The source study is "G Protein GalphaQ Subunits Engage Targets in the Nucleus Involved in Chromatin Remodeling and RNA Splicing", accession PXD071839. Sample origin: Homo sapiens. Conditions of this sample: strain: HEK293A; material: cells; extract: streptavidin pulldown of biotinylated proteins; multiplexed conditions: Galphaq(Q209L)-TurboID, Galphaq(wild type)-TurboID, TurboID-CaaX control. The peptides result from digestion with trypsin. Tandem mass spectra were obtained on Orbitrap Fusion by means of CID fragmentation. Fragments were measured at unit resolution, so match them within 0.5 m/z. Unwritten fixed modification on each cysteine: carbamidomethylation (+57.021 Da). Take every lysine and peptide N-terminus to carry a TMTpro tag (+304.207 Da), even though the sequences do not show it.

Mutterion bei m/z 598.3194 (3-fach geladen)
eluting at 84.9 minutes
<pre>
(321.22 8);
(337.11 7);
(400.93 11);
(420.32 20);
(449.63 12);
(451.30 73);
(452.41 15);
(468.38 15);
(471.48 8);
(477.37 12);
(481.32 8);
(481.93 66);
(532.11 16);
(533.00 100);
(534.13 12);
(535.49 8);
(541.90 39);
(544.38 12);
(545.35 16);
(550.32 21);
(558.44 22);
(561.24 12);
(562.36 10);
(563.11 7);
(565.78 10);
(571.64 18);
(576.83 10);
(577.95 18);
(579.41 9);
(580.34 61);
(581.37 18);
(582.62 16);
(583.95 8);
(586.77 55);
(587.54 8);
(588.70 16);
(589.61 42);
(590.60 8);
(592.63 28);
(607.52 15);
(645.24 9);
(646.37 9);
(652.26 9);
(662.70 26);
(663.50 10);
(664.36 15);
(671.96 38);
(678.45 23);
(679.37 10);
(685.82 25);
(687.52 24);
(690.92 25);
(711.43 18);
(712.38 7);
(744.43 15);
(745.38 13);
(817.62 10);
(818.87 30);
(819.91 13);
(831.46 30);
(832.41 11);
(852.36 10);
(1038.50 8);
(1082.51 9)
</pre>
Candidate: QQYQTEMEK - very high
Calculated mass: 1791.9322 Da; Precursor error: +2.3 ppm; Matched intensity: 38%; From protein: Golgin subfamily A member 4 (GOLGA4, Q13439); Protein positions: 636-644; Protein's organism: Homo sapiens; Measured neutral mass: 1791.936 Da; Order not shown by the fragments: Q1-Q2
Assigned peaks:
* 533.00 = b6-H2O^2+
* 451.30 = y1
* 580.34 = y2
* 541.90 = b6^2+
* 671.96 = b8^2+
* 592.63 = parent-H2O^3+
* 711.43 = y3
* 581.37 = y2 M+1
* 607.52 = b7^2+
* 452.41 = y1 M+1
* 544.38 = b2-NH3
* 561.24 = b2
* 477.37 = b5^2+
* 852.36 = b4
* 1082.51 = b6
* 471.48 = y5^2+
* 535.49 = y6^2+
* 712.38 = y3 M+1